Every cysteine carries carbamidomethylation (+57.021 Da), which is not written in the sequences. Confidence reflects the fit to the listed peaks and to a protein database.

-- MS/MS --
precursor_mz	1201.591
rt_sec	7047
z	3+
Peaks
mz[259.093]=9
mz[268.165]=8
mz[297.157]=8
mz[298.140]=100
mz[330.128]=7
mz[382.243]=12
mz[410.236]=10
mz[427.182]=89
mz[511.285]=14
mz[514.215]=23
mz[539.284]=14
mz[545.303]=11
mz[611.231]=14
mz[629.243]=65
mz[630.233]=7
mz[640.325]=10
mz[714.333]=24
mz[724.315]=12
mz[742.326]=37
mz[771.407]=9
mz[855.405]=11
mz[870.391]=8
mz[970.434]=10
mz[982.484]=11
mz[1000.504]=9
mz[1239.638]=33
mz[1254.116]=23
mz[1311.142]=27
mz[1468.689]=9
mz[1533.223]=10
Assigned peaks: 545.303: y5; 771.407: y7; 982.484: y9; 1239.638: y11; 1254.116: y22(2+); 410.236: b5; 539.284: b6; 870.391: b9; 1311.142: b24(2+); 382.243: a5; 511.285: a6; 268.165: GLP internal; 298.140: PAE internal; 330.128: AEE internal; 427.182: PAEE internal; 514.215: PAEES internal; 629.243: PAEESD internal
Suggested sequence: AGLPAEESDLIDVDELIAAYYDRTPNPEVAAER
Confidence: 90%
Could also be: -
Modifications: none | Monoisotopic mass: 3601.7424 Da | Intensity explained: 73% | Bond coverage: 8 of 32 | Neutral mass: 3601.751 Da

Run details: The sample originates from Microbacterium sp. Sample details: strain: HG3. Protein digestion was performed with trypsin. The spectra were recorded on Q Exactive HF.